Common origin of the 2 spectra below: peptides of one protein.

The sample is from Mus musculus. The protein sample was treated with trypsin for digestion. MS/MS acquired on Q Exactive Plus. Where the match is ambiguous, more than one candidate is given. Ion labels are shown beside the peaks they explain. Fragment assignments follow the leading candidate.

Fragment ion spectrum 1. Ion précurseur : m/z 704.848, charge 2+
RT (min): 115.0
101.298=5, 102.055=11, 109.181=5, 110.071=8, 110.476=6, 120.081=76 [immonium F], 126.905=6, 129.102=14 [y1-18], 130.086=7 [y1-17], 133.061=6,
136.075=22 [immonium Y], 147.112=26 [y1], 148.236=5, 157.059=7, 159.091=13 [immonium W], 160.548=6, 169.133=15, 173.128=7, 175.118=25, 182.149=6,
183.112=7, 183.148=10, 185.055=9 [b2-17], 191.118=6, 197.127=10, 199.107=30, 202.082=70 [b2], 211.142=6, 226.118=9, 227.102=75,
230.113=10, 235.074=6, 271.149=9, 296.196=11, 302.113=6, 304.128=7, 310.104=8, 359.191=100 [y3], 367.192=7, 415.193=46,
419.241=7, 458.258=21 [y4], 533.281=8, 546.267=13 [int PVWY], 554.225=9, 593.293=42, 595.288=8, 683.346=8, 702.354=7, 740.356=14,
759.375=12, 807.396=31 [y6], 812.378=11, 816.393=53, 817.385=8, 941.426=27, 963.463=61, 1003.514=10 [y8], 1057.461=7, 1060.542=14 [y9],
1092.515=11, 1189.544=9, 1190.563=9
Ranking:
* SNFGPVWYVPDK: 99%

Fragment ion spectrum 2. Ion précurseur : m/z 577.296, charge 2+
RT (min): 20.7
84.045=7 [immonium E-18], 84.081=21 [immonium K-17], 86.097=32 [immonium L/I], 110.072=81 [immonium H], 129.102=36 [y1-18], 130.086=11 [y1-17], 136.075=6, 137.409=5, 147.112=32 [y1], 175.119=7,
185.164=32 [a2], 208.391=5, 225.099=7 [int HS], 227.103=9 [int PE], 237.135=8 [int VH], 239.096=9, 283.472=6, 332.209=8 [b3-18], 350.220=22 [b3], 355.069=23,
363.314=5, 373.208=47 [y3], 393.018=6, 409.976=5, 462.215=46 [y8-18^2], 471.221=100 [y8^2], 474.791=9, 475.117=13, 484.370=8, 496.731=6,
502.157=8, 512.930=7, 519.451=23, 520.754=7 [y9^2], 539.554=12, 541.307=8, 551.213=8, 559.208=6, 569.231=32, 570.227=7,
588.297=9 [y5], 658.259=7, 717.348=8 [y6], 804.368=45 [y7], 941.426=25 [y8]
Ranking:
* IVHSESQPEK: 99%

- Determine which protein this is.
  Protein Shroom2 (Shroom2, A2ALU4).

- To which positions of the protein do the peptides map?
  SNFGPVWYVPDK (302-313), IVHSESQPEK (1084-1093).

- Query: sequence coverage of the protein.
  22 of 1481 amino acid residues (1%).